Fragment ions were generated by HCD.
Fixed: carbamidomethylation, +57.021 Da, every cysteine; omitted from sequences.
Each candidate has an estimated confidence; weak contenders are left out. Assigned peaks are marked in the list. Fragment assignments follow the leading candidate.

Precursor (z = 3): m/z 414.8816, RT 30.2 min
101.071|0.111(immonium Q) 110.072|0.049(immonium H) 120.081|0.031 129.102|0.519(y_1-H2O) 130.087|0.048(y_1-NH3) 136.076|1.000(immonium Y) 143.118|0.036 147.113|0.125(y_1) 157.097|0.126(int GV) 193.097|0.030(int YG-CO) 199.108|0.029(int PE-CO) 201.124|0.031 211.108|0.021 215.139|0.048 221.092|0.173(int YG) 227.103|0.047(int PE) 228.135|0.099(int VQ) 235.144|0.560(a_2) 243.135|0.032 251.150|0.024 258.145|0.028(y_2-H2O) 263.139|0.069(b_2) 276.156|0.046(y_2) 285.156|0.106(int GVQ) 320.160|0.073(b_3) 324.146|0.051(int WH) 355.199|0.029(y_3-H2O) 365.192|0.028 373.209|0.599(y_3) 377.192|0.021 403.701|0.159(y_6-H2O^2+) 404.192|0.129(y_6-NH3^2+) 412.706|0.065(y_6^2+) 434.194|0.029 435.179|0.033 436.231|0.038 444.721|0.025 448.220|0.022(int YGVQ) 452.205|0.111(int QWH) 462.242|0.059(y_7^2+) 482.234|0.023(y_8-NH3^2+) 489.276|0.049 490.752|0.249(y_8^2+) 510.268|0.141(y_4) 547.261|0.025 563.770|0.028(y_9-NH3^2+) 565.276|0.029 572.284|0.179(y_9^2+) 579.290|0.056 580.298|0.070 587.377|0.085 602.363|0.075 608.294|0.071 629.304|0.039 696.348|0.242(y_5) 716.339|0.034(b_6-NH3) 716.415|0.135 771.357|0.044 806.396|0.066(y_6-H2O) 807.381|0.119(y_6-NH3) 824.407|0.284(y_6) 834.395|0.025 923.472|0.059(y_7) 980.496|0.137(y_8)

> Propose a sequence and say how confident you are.
#1 VYGVQWHPEK - 99%

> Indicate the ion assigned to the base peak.
m/z 136.076, ion immonium Y, the immonium ion of tyrosine.